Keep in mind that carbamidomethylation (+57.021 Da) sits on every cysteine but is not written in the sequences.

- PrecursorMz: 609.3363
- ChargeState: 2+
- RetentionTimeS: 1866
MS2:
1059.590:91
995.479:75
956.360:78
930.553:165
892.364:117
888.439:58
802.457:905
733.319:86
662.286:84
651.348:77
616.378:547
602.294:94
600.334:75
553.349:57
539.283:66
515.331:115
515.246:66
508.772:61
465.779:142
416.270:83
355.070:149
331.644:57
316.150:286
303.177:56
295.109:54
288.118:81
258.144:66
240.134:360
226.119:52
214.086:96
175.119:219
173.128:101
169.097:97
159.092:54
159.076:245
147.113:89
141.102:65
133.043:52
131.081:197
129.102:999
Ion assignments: 131.081 = a2 | 159.076 = b2 | 159.092 = immonium W | 175.119 = y1 | 288.118 = b3 | 303.177 = y2 | 465.779 = y7²⁺ | 515.331 = y4 | 600.334 = prec-H2O²⁺ | 602.294 = b5 | 616.378 = y5 | 802.457 = y6 | 930.553 = y7 | 1059.590 = y8
Proposed peptide: SAEKWTVIQR, 99%
Chemical formula: C54H88N16O16 | Calculated mass: 1216.6564 Da | Matched intensity: 47% | Bonds covered: 7 of 9 | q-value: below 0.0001 | Neutral mass: 1216.658 Da
Probable second peptide in the scan: KEADAM[Oxidation]AVDGGQVYTAGK (3+, m/z 609.62): 147.113 = y1 | 258.144 = b2 | 515.246 = b5 | 539.283 = y5 | 662.286 = b6 | 733.319 = b7 | 995.479 = y10

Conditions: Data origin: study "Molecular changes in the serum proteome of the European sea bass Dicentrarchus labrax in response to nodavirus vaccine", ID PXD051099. Biological source: Dicentrarchus labrax. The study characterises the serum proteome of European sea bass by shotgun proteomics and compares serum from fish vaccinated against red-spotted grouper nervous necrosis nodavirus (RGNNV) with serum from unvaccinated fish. Conditions of this sample: material: blood serum. Cleavage enzyme: trypsin. MS instrument: Orbitrap Exploris 480.